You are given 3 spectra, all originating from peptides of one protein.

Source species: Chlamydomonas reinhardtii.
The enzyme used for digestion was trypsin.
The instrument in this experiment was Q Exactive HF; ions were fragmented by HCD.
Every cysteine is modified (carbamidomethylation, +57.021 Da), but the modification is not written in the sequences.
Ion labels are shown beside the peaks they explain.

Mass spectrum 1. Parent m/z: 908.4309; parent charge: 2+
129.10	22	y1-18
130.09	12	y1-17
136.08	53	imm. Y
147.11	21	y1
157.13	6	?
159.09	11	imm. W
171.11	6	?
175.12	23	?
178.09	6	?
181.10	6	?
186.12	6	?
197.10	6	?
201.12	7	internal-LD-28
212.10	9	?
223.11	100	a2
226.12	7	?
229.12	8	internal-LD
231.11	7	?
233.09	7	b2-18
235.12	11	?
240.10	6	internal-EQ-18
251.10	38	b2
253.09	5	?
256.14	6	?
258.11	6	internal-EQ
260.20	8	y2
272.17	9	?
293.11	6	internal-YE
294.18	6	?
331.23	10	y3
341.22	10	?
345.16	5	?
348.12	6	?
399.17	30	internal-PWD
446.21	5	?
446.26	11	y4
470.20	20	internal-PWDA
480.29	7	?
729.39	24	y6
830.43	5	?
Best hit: SYLDSYEQTPWDALK
Assignment confidence: 0.99
Also possible: nothing close

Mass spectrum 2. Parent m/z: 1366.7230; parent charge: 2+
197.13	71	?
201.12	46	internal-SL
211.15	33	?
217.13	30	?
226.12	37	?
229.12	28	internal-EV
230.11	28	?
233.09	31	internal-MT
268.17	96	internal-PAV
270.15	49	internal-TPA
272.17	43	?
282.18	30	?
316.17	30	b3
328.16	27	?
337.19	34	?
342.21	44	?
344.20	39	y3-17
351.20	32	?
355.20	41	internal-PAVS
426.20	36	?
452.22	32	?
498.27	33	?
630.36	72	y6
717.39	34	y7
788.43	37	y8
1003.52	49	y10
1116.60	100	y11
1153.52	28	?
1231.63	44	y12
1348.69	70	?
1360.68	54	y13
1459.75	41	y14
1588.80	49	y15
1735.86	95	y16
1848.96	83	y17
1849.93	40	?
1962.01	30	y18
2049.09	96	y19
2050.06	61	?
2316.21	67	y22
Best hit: IAMTPAVSLLFEVEDLSQASPATVSR
Assignment confidence: 0.99
Also possible: nothing close

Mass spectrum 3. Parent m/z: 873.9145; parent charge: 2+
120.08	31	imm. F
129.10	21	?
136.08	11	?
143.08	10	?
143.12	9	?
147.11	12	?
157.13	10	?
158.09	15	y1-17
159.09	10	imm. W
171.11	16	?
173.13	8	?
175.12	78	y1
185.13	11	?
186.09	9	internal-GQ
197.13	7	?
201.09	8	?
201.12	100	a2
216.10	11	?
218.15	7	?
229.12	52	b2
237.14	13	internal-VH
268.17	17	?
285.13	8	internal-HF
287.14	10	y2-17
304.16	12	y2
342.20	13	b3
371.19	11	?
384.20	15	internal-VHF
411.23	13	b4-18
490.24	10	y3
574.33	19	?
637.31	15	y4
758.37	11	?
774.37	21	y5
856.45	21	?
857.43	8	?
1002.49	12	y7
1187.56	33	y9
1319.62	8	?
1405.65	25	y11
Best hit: DLLSMGQEVHFWER
Assignment confidence: 0.99
Also possible: nothing close

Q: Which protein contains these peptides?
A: Dynein-1-beta heavy chain, flagellar inner arm I1 complex (DHC10, Q9MBF8).